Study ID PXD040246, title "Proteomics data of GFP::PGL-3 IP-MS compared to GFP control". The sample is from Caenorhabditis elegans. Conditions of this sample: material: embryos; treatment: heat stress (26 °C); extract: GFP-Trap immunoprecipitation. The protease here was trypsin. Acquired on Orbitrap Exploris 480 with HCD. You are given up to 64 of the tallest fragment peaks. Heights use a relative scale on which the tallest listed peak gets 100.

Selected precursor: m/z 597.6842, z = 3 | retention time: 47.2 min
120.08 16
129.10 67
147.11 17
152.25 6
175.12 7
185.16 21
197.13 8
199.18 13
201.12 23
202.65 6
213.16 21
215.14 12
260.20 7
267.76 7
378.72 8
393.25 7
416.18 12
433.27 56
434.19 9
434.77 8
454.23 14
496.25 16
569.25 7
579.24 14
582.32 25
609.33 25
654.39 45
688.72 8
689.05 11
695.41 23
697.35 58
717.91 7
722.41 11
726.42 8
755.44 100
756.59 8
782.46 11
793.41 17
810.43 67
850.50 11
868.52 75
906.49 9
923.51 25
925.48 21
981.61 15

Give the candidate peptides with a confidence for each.
DIKPENLLLTGTHVLK (firm)

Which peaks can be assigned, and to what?
129.10 (y1-H2O); 147.11 (y1); 185.16 (int VL-CO); 197.13 (int LT-H2O); 201.12 (a2); 213.16 (int VL); 215.14 (int LT); 260.20 (y2); 434.77 (y8++); 454.23 (int PENL); 654.39 (y6); 697.35 (b6); 717.91 (y13++); 755.44 (y7); 793.41 (b7-NH3); 810.43 (b7); 850.50 (y8-H2O); 868.52 (y8); 906.49 (b8-NH3); 923.51 (b8); 981.61 (y9)

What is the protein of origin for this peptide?
Serine/threonine-protein kinase chk-1 (chk-1, Q9N3Z3), residues 150 to 165.

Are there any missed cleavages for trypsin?
Missed sites: 0.